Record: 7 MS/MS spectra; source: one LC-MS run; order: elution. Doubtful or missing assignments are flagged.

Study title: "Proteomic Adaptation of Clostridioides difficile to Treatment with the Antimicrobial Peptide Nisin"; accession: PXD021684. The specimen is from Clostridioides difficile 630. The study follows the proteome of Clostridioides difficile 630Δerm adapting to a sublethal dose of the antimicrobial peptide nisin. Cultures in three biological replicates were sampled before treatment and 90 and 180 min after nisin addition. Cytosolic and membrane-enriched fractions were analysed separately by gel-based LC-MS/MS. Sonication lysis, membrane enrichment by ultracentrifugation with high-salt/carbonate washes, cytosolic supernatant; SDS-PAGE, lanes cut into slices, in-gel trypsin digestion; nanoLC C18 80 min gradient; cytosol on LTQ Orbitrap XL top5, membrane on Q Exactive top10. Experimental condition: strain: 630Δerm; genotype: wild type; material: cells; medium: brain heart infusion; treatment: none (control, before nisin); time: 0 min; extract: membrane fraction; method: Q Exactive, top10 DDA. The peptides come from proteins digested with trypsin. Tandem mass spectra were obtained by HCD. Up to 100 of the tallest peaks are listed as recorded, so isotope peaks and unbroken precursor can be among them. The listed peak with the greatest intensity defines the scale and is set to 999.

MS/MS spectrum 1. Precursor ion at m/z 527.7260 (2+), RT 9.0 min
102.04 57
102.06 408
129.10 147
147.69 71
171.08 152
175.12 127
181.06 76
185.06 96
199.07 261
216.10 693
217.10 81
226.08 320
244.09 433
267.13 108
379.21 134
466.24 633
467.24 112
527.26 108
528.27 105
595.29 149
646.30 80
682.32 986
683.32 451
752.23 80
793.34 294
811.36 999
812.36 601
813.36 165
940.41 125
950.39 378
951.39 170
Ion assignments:
175.12,y1
379.21,y3
466.24,y4
595.29,y5
682.32,y6
811.36,y7
940.41,y8
244.09,b2
793.34,y7-H2O
226.08,b2-H2O
216.10,a2
102.06,immonium E
217.10,a2 isotope
467.24,y4 isotope
683.32,y6 isotope
812.36,y7 isotope
813.36,y7 2nd isotope
Possible sequences: {"NEESESGFR": 0.99}

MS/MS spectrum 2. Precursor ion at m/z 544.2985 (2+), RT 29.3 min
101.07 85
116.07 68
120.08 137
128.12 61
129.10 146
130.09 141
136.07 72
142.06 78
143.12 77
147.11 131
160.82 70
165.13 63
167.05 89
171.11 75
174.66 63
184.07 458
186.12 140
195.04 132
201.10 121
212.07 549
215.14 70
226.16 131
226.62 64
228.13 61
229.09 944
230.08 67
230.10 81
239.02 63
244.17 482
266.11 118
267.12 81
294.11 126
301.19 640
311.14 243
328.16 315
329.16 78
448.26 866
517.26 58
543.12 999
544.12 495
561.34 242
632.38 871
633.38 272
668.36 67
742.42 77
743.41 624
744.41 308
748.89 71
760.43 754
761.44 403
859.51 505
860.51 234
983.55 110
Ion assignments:
147.11,y1
244.17,y2
301.19,y3
448.26,y4
561.34,y5
632.38,y6
760.43,y7
859.51,y8
229.09,b2
328.16,b3
129.10,y1-H2O
130.09,y1-NH3
226.16,y2-H2O
743.41,y7-NH3
212.07,b2-NH3
311.14,b3-NH3
201.10,a2
228.13,int. VQ
101.07,immonium Q
120.08,immonium F
230.10,b2 isotope
633.38,y6 isotope
744.41,y7-NH3 isotope
761.44,y7 isotope
860.51,y8 isotope
Possible sequences: {"NNVQAIFGPK": 0.99}

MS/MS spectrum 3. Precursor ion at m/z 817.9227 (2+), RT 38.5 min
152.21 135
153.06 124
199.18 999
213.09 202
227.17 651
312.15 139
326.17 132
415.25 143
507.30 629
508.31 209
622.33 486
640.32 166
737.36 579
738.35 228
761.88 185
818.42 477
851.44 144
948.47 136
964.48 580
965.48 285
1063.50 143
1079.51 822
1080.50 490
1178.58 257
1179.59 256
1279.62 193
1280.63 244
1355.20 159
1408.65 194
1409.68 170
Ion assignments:
507.30,y4
622.33,y5
737.36,y6
964.48,y8
1079.51,y9
1178.58,y10
1279.62,y11
640.32,y11^2+
227.17,b2
199.18,a2
508.31,y4 isotope
738.35,y6 isotope
965.48,y8 isotope
1080.50,y9 isotope
1280.63,y11 isotope
Possible sequences: {"ILETVDNLN[Deamidated]DKGFR": 0.99}

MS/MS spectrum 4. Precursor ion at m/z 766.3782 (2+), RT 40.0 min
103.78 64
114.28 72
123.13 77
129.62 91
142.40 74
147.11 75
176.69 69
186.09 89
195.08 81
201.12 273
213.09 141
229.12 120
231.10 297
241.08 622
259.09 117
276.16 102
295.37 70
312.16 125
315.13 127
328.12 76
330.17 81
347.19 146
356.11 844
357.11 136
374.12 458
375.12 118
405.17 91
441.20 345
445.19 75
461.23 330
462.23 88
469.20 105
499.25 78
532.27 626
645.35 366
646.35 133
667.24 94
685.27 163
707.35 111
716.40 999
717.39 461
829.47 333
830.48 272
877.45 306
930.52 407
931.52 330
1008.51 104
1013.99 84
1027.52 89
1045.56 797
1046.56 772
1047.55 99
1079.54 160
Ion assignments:
147.11,y1
276.16,y2
347.19,y3
461.23,y4
532.27,y5
645.35,y6
716.40,y7
829.47,y8
930.52,y9
1045.56,y10
259.09,b2
374.12,b3
330.17,y3-NH3
241.08,b2-H2O
356.11,b3-H2O
469.20,b4-H2O
685.27,b6-H2O
231.10,a2
186.09,int. AN
201.12,int. DI-CO
229.12,int. DI
445.19,int. DIDT
357.11,b3-H2O isotope
375.12,b3 isotope
462.23,y4 isotope
646.35,y6 isotope
717.39,y7 isotope
830.48,y8 isotope
1046.56,y10 isotope
1047.55,y10 2nd isotope
Possible sequences: {"EEDIDTIALANAEK": 0.99}

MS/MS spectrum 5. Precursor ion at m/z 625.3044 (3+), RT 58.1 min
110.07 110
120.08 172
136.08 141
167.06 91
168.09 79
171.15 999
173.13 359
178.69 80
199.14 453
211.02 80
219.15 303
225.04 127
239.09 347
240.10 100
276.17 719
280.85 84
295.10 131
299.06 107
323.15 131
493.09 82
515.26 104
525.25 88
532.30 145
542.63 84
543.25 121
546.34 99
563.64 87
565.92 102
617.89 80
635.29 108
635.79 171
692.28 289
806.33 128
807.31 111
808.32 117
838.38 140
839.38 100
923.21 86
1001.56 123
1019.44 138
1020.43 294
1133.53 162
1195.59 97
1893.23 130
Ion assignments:
276.17,y2
692.28,y6
807.31,y7
1020.43,y9
1133.53,y10
635.79,y11^2+
838.38,y14^2+
199.14,b2
171.15,a2
110.07,immonium H
136.08,immonium Y
Possible sequences: {"VVLEYHLNVN[Deamidated]GEDDTR": 0.60, "VVLEYHLN[Deamidated]VNGEDDTR": 0.30}

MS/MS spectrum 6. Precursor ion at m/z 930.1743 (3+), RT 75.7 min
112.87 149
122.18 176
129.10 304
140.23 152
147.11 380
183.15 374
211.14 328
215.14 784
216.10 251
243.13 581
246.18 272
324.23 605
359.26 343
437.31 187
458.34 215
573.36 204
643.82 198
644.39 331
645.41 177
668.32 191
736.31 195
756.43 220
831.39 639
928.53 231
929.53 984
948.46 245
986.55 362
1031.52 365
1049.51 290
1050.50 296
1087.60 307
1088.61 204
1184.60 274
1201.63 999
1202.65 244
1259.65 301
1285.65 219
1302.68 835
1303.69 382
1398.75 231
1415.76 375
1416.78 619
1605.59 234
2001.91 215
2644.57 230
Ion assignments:
147.11,y1
246.18,y2
359.26,y3
458.34,y4
573.36,y5
644.39,y6
986.55,y9
1087.60,y10
1201.63,y11
1302.68,y12
1415.76,y13
243.13,b2
736.31,b7
948.46,b9
1049.51,b10
1259.65,b12
129.10,y1-H2O
1184.60,y11-NH3
1285.65,y12-NH3
1398.75,y13-NH3
756.43,y14-NH3^2+
831.39,b8-H2O
1031.52,b10-H2O
215.14,a2
183.15,int. PI-CO
211.14,int. PI
216.10,int. TN
324.23,int. PII
437.31,int. PIIL
1088.61,y10 isotope
1303.69,y12 isotope
1416.78,y13 isotope
Possible sequences: {"IEGEGYSIVTPIILTNTNDLADVIVK isolated at M+1": 0.99}

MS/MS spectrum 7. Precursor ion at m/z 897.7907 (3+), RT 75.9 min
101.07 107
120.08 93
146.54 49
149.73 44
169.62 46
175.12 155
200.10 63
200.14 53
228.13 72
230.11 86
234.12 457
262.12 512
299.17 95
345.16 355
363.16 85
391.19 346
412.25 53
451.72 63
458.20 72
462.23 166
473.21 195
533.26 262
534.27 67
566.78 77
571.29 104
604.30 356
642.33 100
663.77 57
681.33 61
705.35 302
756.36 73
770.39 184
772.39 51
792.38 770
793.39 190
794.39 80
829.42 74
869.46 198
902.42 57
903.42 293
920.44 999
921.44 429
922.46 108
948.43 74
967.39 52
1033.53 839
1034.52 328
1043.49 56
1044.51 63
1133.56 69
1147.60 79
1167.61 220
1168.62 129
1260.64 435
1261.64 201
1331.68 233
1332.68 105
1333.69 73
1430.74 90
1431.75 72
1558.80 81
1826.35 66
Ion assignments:
175.12,y1
391.19,y3
462.23,y4
533.26,y5
604.30,y6
705.35,y7
792.38,y8
920.44,y9
1033.53,y10
1260.64,y12
1331.68,y13
1430.74,y14
1558.80,y15
262.12,b2
363.16,b3
948.43,b8
902.42,y9-H2O
903.42,y9-NH3
451.72,y9-H2O^2+
345.16,b3-H2O
473.21,b4-H2O
1043.49,b9-H2O
234.12,a2
200.10,int. AQ
200.14,int. QV-CO
228.13,int. QV
230.11,int. TQ
299.17,int. AQV
412.25,int. IAQV
458.20,int. TQPM
571.29,int. PMTQI
642.33,int. PMTQIA
101.07,immonium Q
120.08,immonium F
793.39,y8 isotope
794.39,y8 2nd isotope
921.44,y9 isotope
1261.64,y12 isotope
1332.68,y13 isotope
1431.75,y14 isotope
Possible sequences: {"NFTQPMTQIAQVANLLQSTAAASER isolated at M+1": 0.99}